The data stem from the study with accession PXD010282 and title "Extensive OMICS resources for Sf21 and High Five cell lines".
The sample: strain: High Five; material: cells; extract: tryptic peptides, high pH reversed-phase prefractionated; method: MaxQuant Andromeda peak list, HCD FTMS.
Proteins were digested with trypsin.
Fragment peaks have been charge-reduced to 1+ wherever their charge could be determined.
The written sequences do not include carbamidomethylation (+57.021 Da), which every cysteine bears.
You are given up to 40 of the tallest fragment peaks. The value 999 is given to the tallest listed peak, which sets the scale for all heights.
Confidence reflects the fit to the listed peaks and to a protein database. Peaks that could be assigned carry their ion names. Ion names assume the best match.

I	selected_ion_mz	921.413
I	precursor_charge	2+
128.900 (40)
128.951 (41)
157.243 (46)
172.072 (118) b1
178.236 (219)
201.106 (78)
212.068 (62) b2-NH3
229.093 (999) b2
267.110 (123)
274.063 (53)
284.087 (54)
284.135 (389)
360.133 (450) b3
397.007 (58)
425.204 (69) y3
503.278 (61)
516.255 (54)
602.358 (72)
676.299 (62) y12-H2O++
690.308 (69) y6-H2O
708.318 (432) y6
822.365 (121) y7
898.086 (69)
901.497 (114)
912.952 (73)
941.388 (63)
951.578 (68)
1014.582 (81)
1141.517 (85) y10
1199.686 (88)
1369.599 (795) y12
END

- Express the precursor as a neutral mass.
  With 1.00728 as the proton mass, (m/z − 1.00728) × 2 = 1840.811 Da.

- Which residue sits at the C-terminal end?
  Residue: lysine (K).

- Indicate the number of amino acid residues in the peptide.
  It has 16 residues.

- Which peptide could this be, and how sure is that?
  [Carbamyl]-QGMLPMTFANPADYDK (confidence 0.90)